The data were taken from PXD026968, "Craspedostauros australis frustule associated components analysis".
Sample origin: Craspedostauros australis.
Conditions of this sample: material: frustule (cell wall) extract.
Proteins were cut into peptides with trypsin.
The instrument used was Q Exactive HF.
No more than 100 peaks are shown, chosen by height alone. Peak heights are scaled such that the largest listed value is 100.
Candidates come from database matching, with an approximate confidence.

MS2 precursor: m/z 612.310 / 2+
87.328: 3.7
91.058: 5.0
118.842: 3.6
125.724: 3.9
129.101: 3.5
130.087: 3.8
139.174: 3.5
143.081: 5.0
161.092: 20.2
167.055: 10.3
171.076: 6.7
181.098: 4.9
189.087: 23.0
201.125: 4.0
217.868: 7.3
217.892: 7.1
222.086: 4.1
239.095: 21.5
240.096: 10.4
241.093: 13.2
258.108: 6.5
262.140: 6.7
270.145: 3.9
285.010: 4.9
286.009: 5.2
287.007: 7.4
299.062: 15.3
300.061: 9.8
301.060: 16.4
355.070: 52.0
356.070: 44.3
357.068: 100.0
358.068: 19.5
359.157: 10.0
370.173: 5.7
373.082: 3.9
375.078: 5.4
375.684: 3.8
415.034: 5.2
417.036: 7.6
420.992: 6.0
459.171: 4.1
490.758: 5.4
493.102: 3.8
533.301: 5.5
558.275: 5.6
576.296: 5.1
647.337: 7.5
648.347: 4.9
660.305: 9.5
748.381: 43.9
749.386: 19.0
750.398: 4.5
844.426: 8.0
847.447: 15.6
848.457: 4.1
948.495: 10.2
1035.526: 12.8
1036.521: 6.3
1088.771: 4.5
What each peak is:
* 262.140 = y2
* 576.296 = y5
* 647.337 = y6
* 748.381 = y7
* 847.447 = y8
* 948.495 = y9
* 1035.526 = y10
* 189.087 = b2
* 129.101 = y1-18
* 130.087 = y1-17
* 171.076 = b2-18
* 258.108 = b3-18
* 359.157 = b4-18
* 161.092 = a2
* 749.386 = y7 M+1
* 848.457 = y8 M+1
* 1036.521 = y10 M+1
Sequences that fit: {"TSSTVTANTVDK": "99%"}
Modifications: none
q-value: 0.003